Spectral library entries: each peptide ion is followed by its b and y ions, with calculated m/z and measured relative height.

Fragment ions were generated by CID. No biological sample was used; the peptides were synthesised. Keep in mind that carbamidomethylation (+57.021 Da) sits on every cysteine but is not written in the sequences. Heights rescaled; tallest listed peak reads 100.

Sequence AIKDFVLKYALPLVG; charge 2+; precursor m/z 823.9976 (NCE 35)
385.245 (22%) y4
428.250 (2%) b4
498.329 (9%) y5
575.319 (3%) b5
631.879 (3%) b11 2+
674.387 (8%) b6
680.405 (5%) b12 2+
731.937 (5%) y13 2+
732.429 (5%) y7
736.947 (31%) b13 2+
786.482 (100%) b14 2+
787.471 (15%) b7
788.479 (4%) y14 2+
860.524 (7%) y8
915.566 (8%) b8
973.608 (7%) y9
1072.677 (4%) y10
1078.630 (4%) b9
1149.667 (18%) b10
1219.745 (3%) y11
1262.751 (63%) b11
1334.772 (3%) y12

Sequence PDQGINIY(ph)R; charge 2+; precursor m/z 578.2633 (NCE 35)
175.119 (6%) y1
213.087 (17%) b2
323.141 (4%) y4 2+
341.146 (28%) b3
379.683 (2%) y5 2+
398.167 (12%) b4
408.194 (2%) y6 2+
418.149 (47%) y2
472.223 (23%) y7 2+
511.251 (34%) b5
529.737 (41%) y8 2+
531.233 (34%) y3
625.294 (8%) b6
645.276 (100%) y4
738.378 (12%) b7
758.360 (25%) y5
815.381 (80%) y6
943.440 (2%) y7
981.408 (6%) b8
1058.467 (13%) y8

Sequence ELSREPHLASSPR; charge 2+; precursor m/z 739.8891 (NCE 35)
272.172 (9%) y2
359.204 (3%) y3
425.214 (6%) b7 2+
432.738 (3%) y8 2+
446.236 (9%) y4
481.756 (6%) b8 2+
486.267 (18%) b4
517.273 (24%) y5
560.791 (3%) b10 2+
575.310 (6%) y10 2+
615.310 (53%) b5
618.826 (9%) y11 2+
630.357 (15%) y6
652.833 (3%) b12 2+
675.368 (100%) y12 2+
712.362 (9%) b6
767.416 (3%) y7
849.421 (9%) b7
864.469 (94%) y8
962.505 (9%) b8
993.511 (29%) y9
1033.542 (12%) b9
1120.575 (3%) b10
1207.607 (9%) b11
1304.659 (6%) b12

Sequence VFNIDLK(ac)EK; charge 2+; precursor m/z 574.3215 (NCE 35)
247.144 (29%) b2
276.155 (4%) y2
361.187 (32%) b3
446.261 (41%) y3
451.253 (8%) y7 2+
474.271 (20%) b4
524.787 (21%) y8 2+
559.345 (18%) y4
589.298 (8%) b5
674.372 (100%) y5
702.382 (6%) b6
787.456 (41%) y6
872.488 (6%) b7
901.499 (80%) y7
1001.530 (6%) b8
1048.567 (7%) y8

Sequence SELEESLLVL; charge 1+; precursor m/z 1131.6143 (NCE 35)
459.209 (1%) b4
588.251 (5%) b5
673.413 (2%) y6
675.283 (1%) b6
788.367 (10%) b7
901.451 (41%) b8
1000.520 (100%) b9

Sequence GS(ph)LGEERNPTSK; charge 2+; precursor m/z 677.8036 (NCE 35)
234.145 (2%) y2
416.220 (2%) y7 2+
432.245 (13%) y4
480.741 (2%) y8 2+
509.252 (10%) y9 2+
524.175 (1%) b5
546.288 (10%) y5
565.794 (100%) y10 2+
649.293 (2%) y11 2+
702.389 (12%) y6
809.319 (4%) b7
831.432 (11%) y7
923.362 (9%) b8
1208.494 (2%) b11

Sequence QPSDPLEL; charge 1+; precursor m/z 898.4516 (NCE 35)
428.178 (20%) b4
471.281 (96%) y4
586.308 (16%) y5
638.314 (12%) b6
673.340 (16%) y6
767.357 (100%) b7
770.393 (12%) y7

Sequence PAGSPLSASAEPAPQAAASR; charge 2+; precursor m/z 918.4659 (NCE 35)
313.151 (3%) b4
333.188 (2%) y3
404.225 (2%) y4
475.262 (2%) y5
523.287 (5%) b6
610.320 (3%) b7
657.326 (2%) y14 2+
681.357 (6%) b8
700.374 (22%) y7
762.394 (16%) y16 2+
768.389 (3%) b9
771.411 (3%) y8
805.910 (2%) y17 2+
834.421 (2%) y18 2+
839.426 (7%) b10
868.464 (100%) y9
869.940 (44%) y19 2+
968.468 (27%) b11
997.506 (28%) y10
1065.521 (1%) b12
1068.543 (19%) y11
1136.558 (9%) b13
1155.575 (35%) y12
1226.612 (15%) y13
1313.644 (13%) y14
1361.670 (1%) b15
1426.729 (2%) y15
1432.707 (2%) b16
1503.744 (2%) b17
1523.781 (11%) y16
1574.781 (2%) b18

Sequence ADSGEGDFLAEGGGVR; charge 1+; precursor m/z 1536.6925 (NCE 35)
445.252 (3%) y5
905.484 (47%) y9
1020.511 (1%) y10
1077.532 (16%) y11
1206.491 (1%) b13
1263.512 (3%) b14
1350.628 (100%) y14

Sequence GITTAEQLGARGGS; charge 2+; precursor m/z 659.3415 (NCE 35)
220.093 (3%) y3
272.160 (4%) b3
373.208 (1%) b4
376.194 (42%) y4
437.723 (3%) y9 2+
444.245 (9%) b5
447.231 (32%) y5
473.241 (2%) y10 2+
504.252 (89%) y6
523.765 (10%) y11 2+
549.799 (73%) b11 2+
573.288 (12%) b6
574.289 (37%) y12 2+
578.309 (43%) b12 2+
606.820 (100%) b13 2+
617.337 (32%) y7
630.831 (22%) y13 2+
701.346 (13%) b7
745.395 (22%) y8
814.430 (56%) b8
871.452 (23%) b9
874.438 (40%) y9
942.489 (33%) b10
945.475 (17%) y10
1046.522 (11%) y11
1098.590 (61%) b11
1147.570 (4%) y12
1155.612 (3%) b12

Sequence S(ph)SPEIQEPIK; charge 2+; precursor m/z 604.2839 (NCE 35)
255.038 (2%) b2
357.250 (9%) y3
477.269 (100%) y8 2+
481.133 (3%) b4
486.292 (21%) y4
520.785 (1%) y9 2+
594.217 (2%) b5
614.351 (21%) y5
722.276 (6%) b6
727.435 (9%) y6
851.318 (3%) b7
856.477 (13%) y7
953.530 (7%) y8
1061.455 (3%) b9